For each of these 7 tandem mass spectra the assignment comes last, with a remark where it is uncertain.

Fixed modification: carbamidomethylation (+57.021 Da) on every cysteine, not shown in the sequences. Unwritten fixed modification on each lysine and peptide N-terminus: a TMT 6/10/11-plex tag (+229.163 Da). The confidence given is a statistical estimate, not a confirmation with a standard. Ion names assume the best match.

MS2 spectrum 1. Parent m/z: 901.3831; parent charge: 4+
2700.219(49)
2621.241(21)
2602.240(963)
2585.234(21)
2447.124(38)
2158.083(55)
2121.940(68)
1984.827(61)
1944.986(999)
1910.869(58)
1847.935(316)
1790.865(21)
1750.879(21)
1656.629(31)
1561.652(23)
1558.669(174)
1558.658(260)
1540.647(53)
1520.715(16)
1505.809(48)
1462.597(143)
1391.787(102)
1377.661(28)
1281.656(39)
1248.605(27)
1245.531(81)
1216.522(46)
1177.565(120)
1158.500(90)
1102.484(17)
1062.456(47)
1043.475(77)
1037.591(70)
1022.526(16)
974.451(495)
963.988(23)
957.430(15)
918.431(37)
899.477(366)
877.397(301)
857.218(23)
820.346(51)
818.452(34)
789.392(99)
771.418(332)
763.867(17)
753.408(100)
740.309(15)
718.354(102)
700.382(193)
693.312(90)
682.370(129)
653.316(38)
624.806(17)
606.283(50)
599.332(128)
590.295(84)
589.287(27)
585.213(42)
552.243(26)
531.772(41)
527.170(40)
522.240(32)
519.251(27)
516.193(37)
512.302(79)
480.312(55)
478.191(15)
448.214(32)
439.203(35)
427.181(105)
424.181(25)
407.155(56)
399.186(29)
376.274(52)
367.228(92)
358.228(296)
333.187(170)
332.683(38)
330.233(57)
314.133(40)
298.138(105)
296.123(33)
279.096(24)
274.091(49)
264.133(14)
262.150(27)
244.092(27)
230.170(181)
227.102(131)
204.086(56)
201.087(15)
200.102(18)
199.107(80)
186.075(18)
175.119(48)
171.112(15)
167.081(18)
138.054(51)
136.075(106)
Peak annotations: y1 +R 175.119; y2 +S 262.150; y3 +A 333.187; y4 +D 448.214; y5 +A 519.251; y6 +S 606.283; y7 +S 693.312; y9 +PS 877.397; y9 2+ 439.203; y10 +P 974.451; y16 1656.629; b1 +Q 358.228; b3 +PG 512.302; b4 +S 599.332; b5 +T 700.382; b6 +A 771.418; b7 +Q 899.477; b9 +YD 1177.565; b10 +A 1248.605; b14 1520.715; y10-NH3 957.430; y11-H3PO4 1043.475; y11-H3PO4 2+ 522.240; y12-H3PO4 1158.500; y13-H3PO4 1245.531; y16-H3PO4 1558.658; y20-H3PO4 1984.827; b5-H2O 682.370; b6-H2O 753.408; a1 330.233; internal PT-CO 171.112; internal PT 199.107; internal AQ 200.102; internal EA 201.087; internal PE 227.102; internal DAG 244.092; internal YD 279.096; internal SPE-H2O 296.123; internal PEA 298.138; internal SPE 314.133; internal AEPT 399.186; internal QYD 407.155; internal PEAE 427.181; internal AQYD 478.191; internal PTDSD 516.193; immonium Y 136.075; intact tag 230.170
Proposed peptide: QPGSTAQYDAGAGSPEAEPTDSDS[Phospho]PPSSSADASR
Conf.: 99%
Precursor error: -3.8 ppm; Observed mass: 3601.503 Da; Stretches of unproven order: P2-G3, Y8-D9, G11-S14, P15-E18, P19-S24, P26-S27

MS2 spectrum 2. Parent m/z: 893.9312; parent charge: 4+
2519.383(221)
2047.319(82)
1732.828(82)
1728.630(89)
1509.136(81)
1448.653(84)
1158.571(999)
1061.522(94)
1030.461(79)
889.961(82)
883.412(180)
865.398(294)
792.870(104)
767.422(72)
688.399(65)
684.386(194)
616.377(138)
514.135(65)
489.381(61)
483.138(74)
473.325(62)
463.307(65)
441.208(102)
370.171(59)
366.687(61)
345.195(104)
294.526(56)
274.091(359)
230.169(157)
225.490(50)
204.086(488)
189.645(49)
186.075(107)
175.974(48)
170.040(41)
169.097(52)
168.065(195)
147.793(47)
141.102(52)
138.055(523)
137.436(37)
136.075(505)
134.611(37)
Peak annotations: y5 616.377; y9 1061.522; y10 +P 1158.571; b6 883.412; b5-H3PO4 684.386; b6-H2O 865.398; internal PANS 370.171; internal PANSA 441.208; immonium Y 136.075; intact tag 230.169
Proposed peptide: ISNS[Phospho]ATYSGSVAPANSALGQTQPSDQDTLVQR
Conf.: 25%
Could also be: IS[Phospho]NSATYSGSVAPANSALGQTQPSDQDTLVQR, 25%; ISNSAT[Phospho]YSGSVAPANSALGQTQPSDQDTLVQR, 5%
Same sequence; the site is what is uncertain.
Observed mass: 3571.696 Da

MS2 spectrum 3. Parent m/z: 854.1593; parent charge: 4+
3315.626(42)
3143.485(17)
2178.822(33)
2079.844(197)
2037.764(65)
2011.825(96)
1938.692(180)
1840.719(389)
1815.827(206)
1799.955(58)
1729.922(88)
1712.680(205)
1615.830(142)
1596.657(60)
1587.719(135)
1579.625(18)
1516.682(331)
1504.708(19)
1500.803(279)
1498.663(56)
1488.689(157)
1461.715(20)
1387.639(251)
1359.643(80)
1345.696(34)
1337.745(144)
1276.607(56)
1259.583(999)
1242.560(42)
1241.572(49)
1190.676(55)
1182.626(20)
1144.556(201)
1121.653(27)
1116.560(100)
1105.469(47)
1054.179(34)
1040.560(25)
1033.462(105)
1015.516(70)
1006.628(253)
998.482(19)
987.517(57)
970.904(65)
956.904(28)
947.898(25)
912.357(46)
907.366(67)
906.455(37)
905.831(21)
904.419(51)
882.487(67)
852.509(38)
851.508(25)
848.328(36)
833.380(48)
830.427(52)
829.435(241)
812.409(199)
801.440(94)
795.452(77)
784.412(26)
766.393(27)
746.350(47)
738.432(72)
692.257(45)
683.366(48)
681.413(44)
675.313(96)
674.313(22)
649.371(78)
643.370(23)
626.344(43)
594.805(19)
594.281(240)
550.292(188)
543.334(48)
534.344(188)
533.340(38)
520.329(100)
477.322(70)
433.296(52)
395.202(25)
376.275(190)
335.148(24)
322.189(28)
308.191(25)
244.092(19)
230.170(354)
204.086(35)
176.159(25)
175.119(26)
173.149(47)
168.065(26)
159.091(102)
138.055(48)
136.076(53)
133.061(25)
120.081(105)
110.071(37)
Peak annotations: y1 +K 376.275; y2 +G 433.296; y3 +S 520.329; y4 +E 649.371; y5 +K 1006.628; y6 +D 1121.653; b4 643.370; b4 2+ 322.189; b6 +GE 829.435; b7 +W 1015.516; b8 +E 1144.556; b9 +D 1259.583; b10 +Q 1387.639; b11 +E 1516.682; b12 +A 1587.719; b14 +LD 1815.827; y7-H3PO4 1190.676; y8-H3PO4 1337.745; y9-H3PO4 1500.803; y10-H3PO4 1615.830; y12-H3PO4 1799.955; b4-NH3 626.344; b5-NH3 683.366; b6-NH3 812.409; b7-NH3 998.482; b9-H2O 1241.572; b9-NH3 1242.560; b11-H2O 1498.663; a6 801.440; a7 987.517; a8 1116.560; a10 1359.643; a11 1488.689; internal DQ 244.092; immonium F 120.081; immonium Y 136.076; immonium W 159.091; intact tag 230.170
Proposed peptide: GRAEGEWEDQEALDYFS[Phospho]DKESGK
Conf.: 99%
Precursor error: +0.4 ppm; Observed mass: 3412.608 Da; Stretches of unproven order: G1-E4, G5-E6, L13-D14, Y15-S17

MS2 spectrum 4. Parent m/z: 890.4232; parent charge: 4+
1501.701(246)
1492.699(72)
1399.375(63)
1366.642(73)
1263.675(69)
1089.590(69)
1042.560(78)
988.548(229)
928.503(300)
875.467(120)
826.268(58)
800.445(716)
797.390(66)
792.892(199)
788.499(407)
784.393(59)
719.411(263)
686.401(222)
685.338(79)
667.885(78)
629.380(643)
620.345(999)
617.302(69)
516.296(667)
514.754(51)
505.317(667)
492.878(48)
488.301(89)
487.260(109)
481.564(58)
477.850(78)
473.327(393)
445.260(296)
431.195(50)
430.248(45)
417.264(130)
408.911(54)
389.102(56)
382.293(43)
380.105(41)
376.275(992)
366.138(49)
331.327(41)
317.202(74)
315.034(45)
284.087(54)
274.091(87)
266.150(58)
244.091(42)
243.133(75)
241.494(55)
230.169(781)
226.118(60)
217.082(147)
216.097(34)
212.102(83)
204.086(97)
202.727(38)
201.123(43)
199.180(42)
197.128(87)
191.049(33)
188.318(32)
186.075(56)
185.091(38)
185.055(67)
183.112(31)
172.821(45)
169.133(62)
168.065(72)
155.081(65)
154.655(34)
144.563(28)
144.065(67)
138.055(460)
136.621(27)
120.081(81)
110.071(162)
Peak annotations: y1 +K 376.275; y2 +E 505.317; y3 +D 620.345; y4 +V 719.411; b1 +S 317.202; b2 +Q 445.260; b3 +A 516.296; b4 +L 629.380; b5 +G 686.401; b6 +N 800.445; b7 +Q 928.503; b12 1501.701; y6-H3PO4 875.467; y7-H3PO4 988.548; y8-H3PO4 1089.590; a2 417.264; a3 488.301; internal EN-CO 216.097; internal SE 217.082; internal EI 243.133; internal EN 244.091; intact tag 230.169
Proposed peptide: SQALGNQNSENEILLEGDDDTLS[Phospho]SVDEK
Conf.: 80%
Could also be: SQALGNQNSENEILLEGDDDTLSS[Phospho]VDEK, 20%
Same sequence; the site is what is uncertain.
Observed mass: 3557.664 Da

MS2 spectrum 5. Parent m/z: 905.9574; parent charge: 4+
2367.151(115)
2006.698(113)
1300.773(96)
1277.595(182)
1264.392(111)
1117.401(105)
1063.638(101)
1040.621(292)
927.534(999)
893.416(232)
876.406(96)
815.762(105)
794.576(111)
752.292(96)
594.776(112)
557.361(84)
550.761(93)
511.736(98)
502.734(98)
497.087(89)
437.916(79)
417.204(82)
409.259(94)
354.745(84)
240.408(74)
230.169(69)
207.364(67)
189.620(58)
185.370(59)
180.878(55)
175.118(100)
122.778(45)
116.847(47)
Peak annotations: y1 +R 175.118; y8 927.534; y9 +I 1040.621; y11 +FI 1300.773; b6 893.416; intact tag 230.169
Proposed peptide: QMSTSEELDEMPVPDSESVFIIPGSVLLWR
Conf.: 60%
Observed mass: 3619.800 Da

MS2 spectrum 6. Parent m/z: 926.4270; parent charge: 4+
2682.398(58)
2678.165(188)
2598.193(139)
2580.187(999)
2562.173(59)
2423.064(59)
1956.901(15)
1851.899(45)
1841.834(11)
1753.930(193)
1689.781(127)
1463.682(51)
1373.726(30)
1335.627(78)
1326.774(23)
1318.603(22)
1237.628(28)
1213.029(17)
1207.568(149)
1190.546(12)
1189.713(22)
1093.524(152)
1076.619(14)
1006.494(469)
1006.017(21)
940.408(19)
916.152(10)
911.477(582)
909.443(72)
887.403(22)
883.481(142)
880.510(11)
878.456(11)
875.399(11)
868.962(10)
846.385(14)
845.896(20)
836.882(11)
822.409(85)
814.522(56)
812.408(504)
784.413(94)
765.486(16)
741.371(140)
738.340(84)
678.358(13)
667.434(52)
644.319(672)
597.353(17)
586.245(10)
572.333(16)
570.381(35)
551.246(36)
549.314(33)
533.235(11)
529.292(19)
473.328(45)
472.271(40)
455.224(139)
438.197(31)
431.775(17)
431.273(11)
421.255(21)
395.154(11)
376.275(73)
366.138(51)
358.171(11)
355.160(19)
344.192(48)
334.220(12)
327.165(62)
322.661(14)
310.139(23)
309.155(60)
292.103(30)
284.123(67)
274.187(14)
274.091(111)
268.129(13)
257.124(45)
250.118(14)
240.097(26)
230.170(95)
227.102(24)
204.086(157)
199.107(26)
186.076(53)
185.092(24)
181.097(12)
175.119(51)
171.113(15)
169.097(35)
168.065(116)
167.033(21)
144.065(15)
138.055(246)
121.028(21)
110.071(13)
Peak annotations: y1 +R 175.119; y2 +V 274.187; y3 +F 421.255; y4 +Q 549.314; y5 +E 678.358; y7 +GS 822.409; y8 +S 909.443; y8 2+ 455.224; y9 +P 1006.494; y10 +S 1093.524; y11 +N 1207.568; y12 +Q 1335.627; y13 +Q 1463.682; y15 +PE 1689.781; b3 +GGQ 472.271; b4 +G 529.292; b5 +D 644.319; b6 +P 741.371; b7 +A 812.408; b8 +V 911.477; b11 +PTQ 1237.628; y11-NH3 1190.546; y12-NH3 1318.603; y15-NH3 2+ 836.882; y18-H3PO4 1956.901; a7 784.413; a8 883.481; internal PA 169.097; internal AV 171.113; internal PT-H2O 181.097; internal PS 185.092; internal PT 199.107; internal PE 227.102; internal QQ 257.124; internal DPA 284.123; internal PTQ-H2O 309.155; internal PTQ 327.165; internal PEQ 355.160; internal TQQ 358.171; internal PSGSEQ 586.245; intact tag 230.170
Proposed peptide: GGQGDPAVPTQQPADPST[Phospho]PEQQNSPSGSEQFVR
Conf.: 70%
Could also be: GGQGDPAVPTQQPADPS[Phospho]TPEQQNSPSGSEQFVR, 25%
Same sequence; the site is what is uncertain.
Observed mass: 3701.679 Da

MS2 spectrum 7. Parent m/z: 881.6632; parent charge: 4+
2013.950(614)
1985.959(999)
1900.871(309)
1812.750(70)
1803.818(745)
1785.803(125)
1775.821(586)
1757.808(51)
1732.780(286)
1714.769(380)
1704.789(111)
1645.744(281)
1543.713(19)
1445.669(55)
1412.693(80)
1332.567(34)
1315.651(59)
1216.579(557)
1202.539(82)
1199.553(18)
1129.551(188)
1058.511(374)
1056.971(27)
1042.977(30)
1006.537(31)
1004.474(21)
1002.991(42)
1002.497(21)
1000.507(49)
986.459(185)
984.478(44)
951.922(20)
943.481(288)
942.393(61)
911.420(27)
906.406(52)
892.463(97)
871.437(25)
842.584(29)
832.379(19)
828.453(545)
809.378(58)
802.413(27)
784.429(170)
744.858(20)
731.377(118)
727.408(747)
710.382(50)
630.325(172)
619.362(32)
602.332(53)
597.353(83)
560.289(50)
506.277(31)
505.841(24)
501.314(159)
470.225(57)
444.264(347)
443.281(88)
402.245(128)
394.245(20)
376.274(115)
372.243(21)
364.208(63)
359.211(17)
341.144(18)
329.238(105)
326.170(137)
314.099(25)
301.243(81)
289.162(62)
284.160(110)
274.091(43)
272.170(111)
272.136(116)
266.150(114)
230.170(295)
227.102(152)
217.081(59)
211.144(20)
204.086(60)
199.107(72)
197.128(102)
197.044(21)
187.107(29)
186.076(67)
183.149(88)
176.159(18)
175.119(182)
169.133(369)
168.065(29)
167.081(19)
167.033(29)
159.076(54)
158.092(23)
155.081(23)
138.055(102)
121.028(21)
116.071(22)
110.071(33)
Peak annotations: y1 +R 175.119; y2 +N 289.162; y3 +L 402.245; y4 +V 501.314; y6 +PE 727.408; y6 2+ 364.208; y7 +T 828.453; y8 +D 943.481; y9 +D 1058.511; y10 +A 1129.551; y11 +S 1216.579; y12 +V 1315.651; y13 +P 1412.693; b1 +V 329.238; b2 +D 444.264; b4 +GE 630.325; b5 +T 731.377; b6 +A 802.413; b8 +SD 1004.474; y1-NH3 158.092; y2-NH3 272.136; y6-NH3 710.382; y11-NH3 1199.553; b7-H2O 871.437; b8-H2O 986.459; b10-H3PO4 1202.539; b12-H3PO4 1445.669; b14-H3PO4 1645.744; b15-H3PO4 1732.780; b15-H2O 1812.750; b16-H3PO4 1803.818; b16-H2O 2+ 942.393; b17-H3PO4 1900.871; b18-H3PO4 2013.950; a1 301.243; a4 602.332; internal AS 159.076; internal PV-CO 169.133; internal PL-CO 183.149; internal VS 187.107; internal PV 197.128; internal TP 199.107; internal PL 211.144; internal ES 217.081; internal PE 227.102; internal PVS-H2O 266.150; internal PVS 284.160; internal PEV 326.170; internal PVSAD 470.225; intact tag 230.170
Proposed peptide: VDGETASDS[Phospho]ESRAESAPLPVSADDTPEVLNR
Conf.: 55%
Could also be: VDGETASDSES[Phospho]RAESAPLPVSADDTPEVLNR, 20%; VDGETASDSESRAES[Phospho]APLPVSADDTPEVLNR, 15%; VDGETAS[Phospho]DSESRAESAPLPVSADDTPEVLNR, 10%
Same sequence; the site is what is uncertain.
Observed mass: 3522.624 Da

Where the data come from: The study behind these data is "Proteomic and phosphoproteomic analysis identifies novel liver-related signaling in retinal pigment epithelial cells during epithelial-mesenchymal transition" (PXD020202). Sample: Homo sapiens. Enzyme used for proteolysis: trypsin. Recorded on Q Exactive. Processing: isotope clusters collapsed and converted to charge 1; other peaks left as measured.